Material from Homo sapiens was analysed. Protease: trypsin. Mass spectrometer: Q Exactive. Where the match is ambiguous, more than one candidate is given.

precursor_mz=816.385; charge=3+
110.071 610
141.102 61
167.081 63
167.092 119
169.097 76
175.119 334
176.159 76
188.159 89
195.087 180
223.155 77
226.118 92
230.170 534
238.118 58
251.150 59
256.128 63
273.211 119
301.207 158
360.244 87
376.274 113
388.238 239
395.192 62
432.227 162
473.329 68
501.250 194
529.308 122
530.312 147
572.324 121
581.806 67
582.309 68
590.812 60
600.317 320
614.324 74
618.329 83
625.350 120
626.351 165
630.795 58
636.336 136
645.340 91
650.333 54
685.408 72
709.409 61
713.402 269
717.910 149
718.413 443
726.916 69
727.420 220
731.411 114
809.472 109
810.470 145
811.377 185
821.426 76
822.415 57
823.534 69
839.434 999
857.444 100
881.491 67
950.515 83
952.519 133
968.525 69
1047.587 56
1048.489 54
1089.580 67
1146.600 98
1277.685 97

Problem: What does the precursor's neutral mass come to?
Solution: 2446.133 Da, which is the difference m/z − 1.00728 multiplied by 3.

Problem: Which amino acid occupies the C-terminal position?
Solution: Arginine [R].

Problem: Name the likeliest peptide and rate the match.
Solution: {"[+229.1629]-SDS[+79.9663]VLPASHGHLPQAGS[+79.9663]LER": "95%"}

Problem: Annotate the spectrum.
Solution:
ion	m/z
imm. H	110.071
int PA-CO	141.102
int HG-CO	167.092
int PA	169.097
y1	175.119
int HG	195.087
int HL-CO	223.155
int PQ	226.118
cleaved tag	230.170
int PAS-H2O	238.118
int HL	251.150
int PAS	256.128
b2	432.227
b3-H3PO4	501.250
b10-H3PO4^2	581.806
b10-H3PO4^2 iso1	582.309
b4-H3PO4	600.317
y6-H3PO4	614.324
b10^2	630.795
b11-H3PO4^2	650.333
b5-H3PO4	713.402
b6-H3PO4	810.470
b5	811.377
y8-H3PO4	839.434
b7-H3PO4	881.491
y9-H3PO4	952.519
b8-H3PO4	968.525
b8-H2O	1048.489
y10-H3PO4	1089.580
y11-H3PO4	1146.600

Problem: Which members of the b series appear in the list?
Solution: b2, b5 and b10.

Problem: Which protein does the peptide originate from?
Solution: Misshapen-like kinase 1 (MINK1, Q8N4C8), residues 747 to 766.